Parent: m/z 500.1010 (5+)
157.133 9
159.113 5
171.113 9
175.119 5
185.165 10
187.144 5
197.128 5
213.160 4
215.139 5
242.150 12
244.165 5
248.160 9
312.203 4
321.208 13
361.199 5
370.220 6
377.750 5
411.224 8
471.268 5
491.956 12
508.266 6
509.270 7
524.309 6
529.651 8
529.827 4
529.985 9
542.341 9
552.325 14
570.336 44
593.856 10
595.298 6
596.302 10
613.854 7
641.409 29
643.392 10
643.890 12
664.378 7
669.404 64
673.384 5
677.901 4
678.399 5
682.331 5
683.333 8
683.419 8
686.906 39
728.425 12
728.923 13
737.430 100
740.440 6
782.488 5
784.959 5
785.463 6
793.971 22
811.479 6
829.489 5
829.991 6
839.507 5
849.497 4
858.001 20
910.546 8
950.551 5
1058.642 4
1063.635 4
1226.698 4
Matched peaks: y2 248.160 | y3 411.224 | y4 524.309 | y8 1058.642 | y8++ 529.827 | y9++ 593.856 | y10++ 643.392 | y11++ 686.906 | y12++ 737.430 | y12+++ 491.956 | y13++ 793.971 | y13+++ 529.651 | y14++ 829.489 | y15++ 858.001 | b3 370.220 | b5 570.336 | b6 669.404 | b7 782.488 | b8 839.507 | b9 910.546 | y11-H2O++ 677.901 | y11-NH3++ 678.399 | y12-H2O++ 728.425 | y12-NH3++ 728.923 | y13-NH3++ 785.463 | b5-H2O 552.325 | a5 542.341 | a6 641.409 | int(LG) 171.113 | int(VL-CO) 185.165 | int(IT-CO) 187.144 | int(IT-H2O) 197.128 | int(VL) 213.160 | int(IT) 215.139 | int(LGA) 242.150 | int(NRLS) 471.268 | y13+++ M+1 529.985 | y10++ M+1 643.890 | y14++ M+1 829.991
Peptide: VNRLSVLGAITSVQHRLKLYTK
Confidence: confident
Formula: C112H194N34O30; Monoisotopic mass: 2495.4700 Da; Precursor error: -0.6 ppm; Intensity explained: 78%; Bond coverage: 14 of 21; Protein: Eukaryotic peptide chain release factor subunit 1 (eRF1, Q9VPH7); Organism: Drosophila melanogaster

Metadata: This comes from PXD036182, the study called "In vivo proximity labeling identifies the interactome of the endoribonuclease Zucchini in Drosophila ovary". The biological material was derived from Drosophila melanogaster. Sample details: material: ovary; genotype: transgenic Zucchini-TurboID; treatment: bait: Zucchini-TurboID; extract: streptavidin-enriched biotinylated peptides. The peptides come from proteins digested with trypsin. For these measurements the instrument was Orbitrap Eclipse and fragmentation was done by HCD.